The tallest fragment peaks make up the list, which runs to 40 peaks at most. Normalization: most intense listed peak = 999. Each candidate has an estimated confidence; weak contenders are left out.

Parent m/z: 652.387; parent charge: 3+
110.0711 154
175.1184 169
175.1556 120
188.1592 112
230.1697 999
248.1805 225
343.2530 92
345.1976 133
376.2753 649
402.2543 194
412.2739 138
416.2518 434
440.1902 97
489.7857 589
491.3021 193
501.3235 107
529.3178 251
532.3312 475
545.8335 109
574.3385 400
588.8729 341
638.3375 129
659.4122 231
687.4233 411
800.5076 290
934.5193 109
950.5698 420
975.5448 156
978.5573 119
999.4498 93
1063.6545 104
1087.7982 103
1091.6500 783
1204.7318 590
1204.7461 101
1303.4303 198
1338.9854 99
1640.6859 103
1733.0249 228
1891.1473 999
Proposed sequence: [TMT6plex]-DK[TMT6plex]EFLILM[Oxidation]DK[TMT6plex] (0.99)
Modifications: a TMT 6/10/11-plex tag on the N-terminus, a TMT 6/10/11-plex tag on K2, oxidation on M8 and a TMT 6/10/11-plex tag on K10; Chemical formula: C81[13C]12H154N15[15N]3O24S; Monoisotopic mass: 1954.1418 Da; Intensity explained: 58%; Cleavages seen: 8 of 9; Species: Mus musculus; Measured neutral mass: 1954.139 Da; Order not fixed by the main ion series: K2-E3
Peak assignments: y1 +K[TMT6plex] (376.2753), y2 +D (491.3021), y3 +M[Oxidation] (638.3375), b1 +[TMT6plex]-D (345.1976), b3++ +K[TMT6plex]E (416.2518), b4 +F (978.5573), b4++ (489.7857), b5 +L (1091.6500), b6 +I (1204.7318), b7++ +L (659.4122), y3-CH4SO (574.3385), y4-CH4SO (687.4233), y5-CH4SO (800.5076), a4 (950.5698), a5 (1063.6545), whole tag (230.1697)

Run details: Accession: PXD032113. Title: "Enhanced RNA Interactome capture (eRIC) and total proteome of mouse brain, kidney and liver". Organism of origin: Mus musculus. Sample conditions: strain: C57BL/6J; genotype: wild type. Peptides were generated by digestion with trypsin. MS instrument: Orbitrap Fusion Lumos.